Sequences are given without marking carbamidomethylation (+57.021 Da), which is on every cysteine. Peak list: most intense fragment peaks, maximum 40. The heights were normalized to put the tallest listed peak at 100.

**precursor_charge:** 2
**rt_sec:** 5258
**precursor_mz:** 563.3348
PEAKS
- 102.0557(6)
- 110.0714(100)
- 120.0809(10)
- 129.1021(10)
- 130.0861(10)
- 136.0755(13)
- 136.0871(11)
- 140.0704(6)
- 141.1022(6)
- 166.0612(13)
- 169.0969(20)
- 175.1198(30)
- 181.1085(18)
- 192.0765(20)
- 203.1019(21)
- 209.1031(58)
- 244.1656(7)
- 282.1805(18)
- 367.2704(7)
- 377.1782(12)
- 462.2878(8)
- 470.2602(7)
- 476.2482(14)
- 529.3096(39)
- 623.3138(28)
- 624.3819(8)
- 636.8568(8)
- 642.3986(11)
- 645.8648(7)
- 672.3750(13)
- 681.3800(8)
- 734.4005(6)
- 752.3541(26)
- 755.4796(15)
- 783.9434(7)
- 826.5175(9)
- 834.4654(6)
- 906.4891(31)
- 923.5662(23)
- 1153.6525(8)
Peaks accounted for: 529.3096 y5; 175.1198 y1; 923.5662 y9; 203.1019 b2; 282.1805 internal-PAL; 755.4796 y7; 642.3986 y6; 826.5175 y8; 624.3819 y6-H2O; 462.2878 y9++
Assignment: TTPALLPLSGR
Certainty: confident, 99%
Elemental formula: C50H88N14O15; Bond coverage: 6 of 10; Protein match: Mannosyl-oligosaccharide 1,2-alpha-mannosidase IB (Man1a2, P39098); Location: 2-12; Organism: Mus musculus; Measured neutral mass: 1124.655 Da; Residues whose order the peaks leave open: P7-G10
Apparently also in the isolation window: AHTEGSTVVRPLLHEFVSDR [z=4] - 209.1031 b2; 377.1782 y3; 476.2482 y4; 623.3138 y5; 752.3541 y6

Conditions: Species sampled: Mus musculus. Experimental condition: genotype: wild type; material: intestine; extract: integral membrane fraction (carbonate-extracted); time: adult. Digested with trypsin.